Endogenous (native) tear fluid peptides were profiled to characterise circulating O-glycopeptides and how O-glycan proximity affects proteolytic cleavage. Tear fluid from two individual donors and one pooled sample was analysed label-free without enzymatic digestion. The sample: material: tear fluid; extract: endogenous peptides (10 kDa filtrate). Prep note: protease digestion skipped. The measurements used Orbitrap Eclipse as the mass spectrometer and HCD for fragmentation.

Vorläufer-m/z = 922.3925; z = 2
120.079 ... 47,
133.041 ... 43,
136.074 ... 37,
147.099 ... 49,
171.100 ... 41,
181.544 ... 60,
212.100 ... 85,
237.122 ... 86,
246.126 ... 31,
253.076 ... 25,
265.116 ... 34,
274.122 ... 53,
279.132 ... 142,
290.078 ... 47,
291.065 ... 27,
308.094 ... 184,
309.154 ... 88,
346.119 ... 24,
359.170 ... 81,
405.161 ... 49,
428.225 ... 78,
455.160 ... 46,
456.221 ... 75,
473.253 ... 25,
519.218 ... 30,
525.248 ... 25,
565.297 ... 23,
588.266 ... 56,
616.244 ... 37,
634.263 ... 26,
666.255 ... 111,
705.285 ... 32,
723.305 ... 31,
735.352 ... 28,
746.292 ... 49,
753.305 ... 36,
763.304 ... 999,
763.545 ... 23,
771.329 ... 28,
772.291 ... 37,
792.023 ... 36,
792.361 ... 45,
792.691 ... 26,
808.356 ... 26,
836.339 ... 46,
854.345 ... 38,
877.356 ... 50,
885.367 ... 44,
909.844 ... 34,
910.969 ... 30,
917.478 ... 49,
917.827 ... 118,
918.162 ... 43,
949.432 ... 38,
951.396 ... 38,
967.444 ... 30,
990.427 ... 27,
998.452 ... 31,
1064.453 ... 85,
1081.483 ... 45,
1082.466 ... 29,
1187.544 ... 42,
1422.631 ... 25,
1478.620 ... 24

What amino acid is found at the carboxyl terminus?
E (glutamate).

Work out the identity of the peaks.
[(763.304, "y6"), (308.094, "y2"), (666.255, "y5"), (309.154, "internal NPP"), (237.122, "a2"), (1064.453, "b9-NH3"), (359.170, "internal PNF"), (456.221, "internal PPNF"), (274.122, "internal C[+57.0215]L"), (877.356, "y7"), (405.161, "internal C[+57.0215]LM"), (746.292, "y6-NH3"), (290.078, "y2-H2O"), (120.079, "immonium F"), (455.160, "y3"), (836.339, "b7-H2O"), (1081.483, "b9"), (133.041, "immonium C(cam)"), (854.345, "b7"), (949.432, "b8-H2O"), (136.074, "immonium Y"), (265.116, "b2"), (246.126, "internal C[+57.0215]L-CO"), (723.305, "b6"), (967.444, "b8"), (990.427, "y8"), (346.119, "internal GQC[+57.0215]")]

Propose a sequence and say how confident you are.
TYGQC[+57.0215]LMLNPPNFC[+57.0215]E, 99%

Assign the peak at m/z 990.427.
The peak at m/z 990.427 comes from y8, that is, the last 8 residues (LNPPNFCE), charge 1+.